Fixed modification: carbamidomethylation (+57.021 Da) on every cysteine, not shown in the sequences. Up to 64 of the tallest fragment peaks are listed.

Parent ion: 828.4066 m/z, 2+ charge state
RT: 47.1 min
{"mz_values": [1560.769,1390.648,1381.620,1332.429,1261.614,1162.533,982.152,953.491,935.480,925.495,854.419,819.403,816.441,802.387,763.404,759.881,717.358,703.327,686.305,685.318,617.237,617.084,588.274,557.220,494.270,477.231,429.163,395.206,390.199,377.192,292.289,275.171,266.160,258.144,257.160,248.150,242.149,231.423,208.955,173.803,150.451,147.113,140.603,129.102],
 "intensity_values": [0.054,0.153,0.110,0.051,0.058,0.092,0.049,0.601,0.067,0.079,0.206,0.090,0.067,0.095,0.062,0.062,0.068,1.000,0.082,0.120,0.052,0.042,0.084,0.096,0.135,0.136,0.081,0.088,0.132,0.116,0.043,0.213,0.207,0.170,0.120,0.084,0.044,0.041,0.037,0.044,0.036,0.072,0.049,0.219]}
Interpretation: HKEVSCLVPESN[+0.9840]QK
Match probability: 99%
Close rivals: none close
PTMs: deamidation on N12
Elemental formula: C69H114N20O25S
Precursor error: +0.1 ppm
Bond coverage: 10 of 13
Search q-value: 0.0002
Organism: Homo sapiens
Neutral mass: 1654.799 Da
Stretches of unproven order: S5-L7, P9-E10
Fragment assignments: 129.102 [y1-H2O], 147.113 [y1], 248.150 [b2-H2O], 257.160 [y2-H2O], 258.144 [y2-NH3], 266.160 [b2], 275.171 [y2], 377.192 [b3-H2O], 390.199 [y3], 395.206 [b3], 429.163 [internal PESN[+0.9840]], 477.231 [y4], 494.270 [b4], 557.220 [internal PESN[+0.9840]Q], 685.318 [y6-H2O], 686.305 [y6-NH3], 703.327 [y6], 759.881 [y13²⁺], 802.387 [y7], 819.403 [precursor-H2O²⁺], 854.419 [b7], 925.495 [a8], 935.480 [b8-H2O], 953.491 [b8], 1162.533 [y10], 1261.614 [y11], 1381.620 [b12], 1390.648 [y12]

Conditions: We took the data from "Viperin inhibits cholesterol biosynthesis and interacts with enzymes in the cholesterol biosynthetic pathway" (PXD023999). In terms of species, the sample is from Homo sapiens. The digestion used trypsin. The spectra come from Orbitrap Fusion, and fragmentation was by HCD.